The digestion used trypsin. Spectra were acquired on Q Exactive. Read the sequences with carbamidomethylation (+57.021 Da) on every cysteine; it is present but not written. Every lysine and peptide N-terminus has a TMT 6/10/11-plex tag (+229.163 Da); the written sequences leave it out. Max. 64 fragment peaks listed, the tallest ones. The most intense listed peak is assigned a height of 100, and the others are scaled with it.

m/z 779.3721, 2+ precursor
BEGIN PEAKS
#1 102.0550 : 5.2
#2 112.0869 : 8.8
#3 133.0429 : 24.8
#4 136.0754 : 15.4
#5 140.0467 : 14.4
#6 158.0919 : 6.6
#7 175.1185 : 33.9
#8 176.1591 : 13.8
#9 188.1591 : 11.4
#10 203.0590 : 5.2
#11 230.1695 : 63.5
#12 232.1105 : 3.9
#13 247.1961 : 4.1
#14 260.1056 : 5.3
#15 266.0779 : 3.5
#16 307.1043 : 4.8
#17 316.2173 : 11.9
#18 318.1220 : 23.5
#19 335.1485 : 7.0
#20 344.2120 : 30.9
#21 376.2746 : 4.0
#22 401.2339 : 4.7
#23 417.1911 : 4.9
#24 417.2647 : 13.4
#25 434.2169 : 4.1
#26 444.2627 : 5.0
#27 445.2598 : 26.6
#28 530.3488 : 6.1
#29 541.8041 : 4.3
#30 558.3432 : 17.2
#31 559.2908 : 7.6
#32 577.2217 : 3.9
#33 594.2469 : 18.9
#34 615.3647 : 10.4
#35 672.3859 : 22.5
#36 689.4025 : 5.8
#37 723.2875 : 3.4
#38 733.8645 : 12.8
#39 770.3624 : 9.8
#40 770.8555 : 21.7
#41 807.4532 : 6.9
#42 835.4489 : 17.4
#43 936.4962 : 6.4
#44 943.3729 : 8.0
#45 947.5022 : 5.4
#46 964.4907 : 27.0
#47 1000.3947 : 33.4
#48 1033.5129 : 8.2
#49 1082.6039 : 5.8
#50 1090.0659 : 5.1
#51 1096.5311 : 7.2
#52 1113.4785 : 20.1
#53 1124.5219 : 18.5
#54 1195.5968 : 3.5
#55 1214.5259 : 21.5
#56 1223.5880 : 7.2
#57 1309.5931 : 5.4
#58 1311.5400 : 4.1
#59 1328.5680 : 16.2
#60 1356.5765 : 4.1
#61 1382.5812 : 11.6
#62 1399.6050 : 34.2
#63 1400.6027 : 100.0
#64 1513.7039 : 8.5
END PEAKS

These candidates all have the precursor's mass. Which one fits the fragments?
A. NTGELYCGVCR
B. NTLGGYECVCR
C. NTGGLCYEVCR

Best fit: B

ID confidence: secure
Matched peaks: 102.06: imm(E); 112.09: imm(R-NH3); 133.04: imm(C(cam)); 136.08: imm(Y); 158.09: y1-NH3; 175.12: y1; 230.17: cleaved tag; 232.11: internal CV-CO; 260.11: internal CV; 316.22: a1; 318.12: y2-NH3; 335.15: y2; 344.21: b1; 417.19: y3-NH3; 417.26: a2; 434.22: y3; 445.26: b2; 530.35: a3; 558.34: b3; 577.22: y4-NH3; 594.25: y4; 615.36: b4; 672.39: b5; 723.29: y5; 770.36: p-H2O++; 770.86: p-NH3++; 807.45: a6; 835.45: b6; 936.50: a7; 943.37: y7; 964.49: b7; 1000.39: y8; 1096.53: a8; 1113.48: y9; 1124.52: b8; 1195.60: a9; 1214.53: y10; 1223.59: b9